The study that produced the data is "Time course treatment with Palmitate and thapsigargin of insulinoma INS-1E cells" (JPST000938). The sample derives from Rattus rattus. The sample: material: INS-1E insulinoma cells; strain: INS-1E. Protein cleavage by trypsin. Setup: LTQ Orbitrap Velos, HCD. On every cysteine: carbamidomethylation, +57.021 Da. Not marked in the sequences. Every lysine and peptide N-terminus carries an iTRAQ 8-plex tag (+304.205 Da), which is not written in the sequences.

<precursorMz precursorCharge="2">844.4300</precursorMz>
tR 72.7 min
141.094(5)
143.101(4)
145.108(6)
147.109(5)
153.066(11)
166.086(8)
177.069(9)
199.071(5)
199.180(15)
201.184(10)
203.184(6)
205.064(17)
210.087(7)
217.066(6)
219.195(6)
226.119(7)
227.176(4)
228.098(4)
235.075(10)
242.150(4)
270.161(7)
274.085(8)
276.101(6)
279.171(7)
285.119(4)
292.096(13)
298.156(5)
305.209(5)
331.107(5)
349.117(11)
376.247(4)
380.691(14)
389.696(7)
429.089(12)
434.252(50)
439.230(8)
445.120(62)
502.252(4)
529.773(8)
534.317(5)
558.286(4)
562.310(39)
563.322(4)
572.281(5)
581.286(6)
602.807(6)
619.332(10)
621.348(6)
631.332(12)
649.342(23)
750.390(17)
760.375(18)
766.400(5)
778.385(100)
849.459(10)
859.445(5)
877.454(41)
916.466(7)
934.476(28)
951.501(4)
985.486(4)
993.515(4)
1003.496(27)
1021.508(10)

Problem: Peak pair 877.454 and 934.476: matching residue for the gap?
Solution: Observed difference: 57.022. Matching residue: glycine (G). Residue mass: 57.021.

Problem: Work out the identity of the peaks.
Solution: 166.09 (y1+), 279.17 (y2+), 434.25 (b1+), 562.31 (b2+), 649.34 (b3+), 778.39 (b4+), 877.45 (b5+), 934.48 (b6+), 1021.51 (b7+), 631.33 (b3-H2O+), 760.38 (b4-H2O+), 859.45 (b5-H2O+), 916.47 (b6-H2O+), 1003.50 (b7-H2O+), 534.32 (a2+), 621.35 (a3+), 750.39 (a4+), 849.46 (a5+), 993.52 (a7+), 177.07 (M(+15.99)G-CO internal), 199.18 (LL-CO internal), 205.06 (M(+15.99)G internal), 217.07 (SM(+15.99)-H2O internal), 227.18 (LL internal), 235.08 (SM(+15.99) internal), 242.15 (GAL internal), 274.09 (GSM(+15.99)-H2O internal), 276.10 (M(+15.99)GA internal), 292.10 (GSM(+15.99) internal), 349.12 (GSM(+15.99)G internal), 305.21 (intact tag), 563.32 (b2+ 13C)

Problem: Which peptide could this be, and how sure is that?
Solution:
1) EQSEVGSM(+15.99)GALLF | very strong, 99%

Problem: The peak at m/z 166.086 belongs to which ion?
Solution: mz=166.086; ion=y1+; description=the last residue (F), charge 1+

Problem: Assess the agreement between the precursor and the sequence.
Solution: Taking 844.4293 as the calculated m/z, the error equals +0.8 ppm.